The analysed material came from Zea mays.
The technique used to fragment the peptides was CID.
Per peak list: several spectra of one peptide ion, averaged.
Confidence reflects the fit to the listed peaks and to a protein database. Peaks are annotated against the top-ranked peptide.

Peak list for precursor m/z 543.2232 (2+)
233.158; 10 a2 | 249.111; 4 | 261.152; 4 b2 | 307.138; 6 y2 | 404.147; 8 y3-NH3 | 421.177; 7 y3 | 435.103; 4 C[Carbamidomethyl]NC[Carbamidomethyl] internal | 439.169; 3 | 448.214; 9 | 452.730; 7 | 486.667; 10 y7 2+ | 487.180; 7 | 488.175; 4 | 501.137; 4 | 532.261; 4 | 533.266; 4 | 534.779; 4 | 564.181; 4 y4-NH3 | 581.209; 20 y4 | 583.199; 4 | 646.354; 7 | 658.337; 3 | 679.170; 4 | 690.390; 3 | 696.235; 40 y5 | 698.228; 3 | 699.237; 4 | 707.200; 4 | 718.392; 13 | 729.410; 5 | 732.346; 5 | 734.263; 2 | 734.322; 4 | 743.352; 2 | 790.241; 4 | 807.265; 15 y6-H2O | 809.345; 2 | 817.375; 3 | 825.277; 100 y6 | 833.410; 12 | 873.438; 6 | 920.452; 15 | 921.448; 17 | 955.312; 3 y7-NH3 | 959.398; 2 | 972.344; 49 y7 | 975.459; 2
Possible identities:
#1 LFEDC[Carbamidomethyl]NC[Carbamidomethyl]K, very high
Elemental formula: C44H68N12O16S2 | Explained intensity: 61% | Taxon: Zea mays | Order not shown by the fragments: C7-K8